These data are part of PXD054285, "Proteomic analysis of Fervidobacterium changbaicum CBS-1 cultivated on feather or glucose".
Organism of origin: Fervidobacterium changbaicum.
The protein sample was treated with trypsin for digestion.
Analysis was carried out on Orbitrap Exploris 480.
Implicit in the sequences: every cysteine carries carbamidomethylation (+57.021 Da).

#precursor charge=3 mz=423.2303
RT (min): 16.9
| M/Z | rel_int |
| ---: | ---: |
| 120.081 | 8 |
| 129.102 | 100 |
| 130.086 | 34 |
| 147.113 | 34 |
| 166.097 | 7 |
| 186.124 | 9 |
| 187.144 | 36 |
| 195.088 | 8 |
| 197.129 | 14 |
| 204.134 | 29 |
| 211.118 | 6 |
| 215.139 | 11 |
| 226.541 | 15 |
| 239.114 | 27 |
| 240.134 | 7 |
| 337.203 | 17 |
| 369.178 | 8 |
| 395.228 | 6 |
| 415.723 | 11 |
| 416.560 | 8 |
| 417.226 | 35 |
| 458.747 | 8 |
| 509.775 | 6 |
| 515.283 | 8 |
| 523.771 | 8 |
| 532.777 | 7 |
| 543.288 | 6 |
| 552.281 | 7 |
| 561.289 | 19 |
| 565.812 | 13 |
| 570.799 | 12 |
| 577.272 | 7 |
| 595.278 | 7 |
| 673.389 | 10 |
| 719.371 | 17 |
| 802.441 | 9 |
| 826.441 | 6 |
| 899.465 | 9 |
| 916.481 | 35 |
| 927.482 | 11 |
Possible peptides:
1) HTINELRAEGK	confident, 99%
Mods: none
Share of listed intensity explained: 78%
Bond coverage: 7 of 10
Protein match: Pyruvate synthase subunit PorA (porA, A0ABX5QS07)
Species: Fervidobacterium changbaicum
Order not fixed by the main ion series: L6-E9
Annotation:
y1-H2O	129.10
y1-NH3	130.09
y1	147.11
y2-H2O	186.12
internal TI-CO	187.14
internal TI-H2O	197.13
y2	204.13
a2	211.12
internal TI	215.14
b2	239.11
y6^2	337.20
prec-H2O^3	417.23
y8^2	458.75
y9^2	515.28
b9-H2O^2	523.77
b9^2	532.78
y5-NH3	543.29
b10-H2O^2	552.28
b10^2	561.29
y10^2	565.81
b5-H2O	577.27
b5	595.28
y7	802.44
y8-NH3	899.47
y8	916.48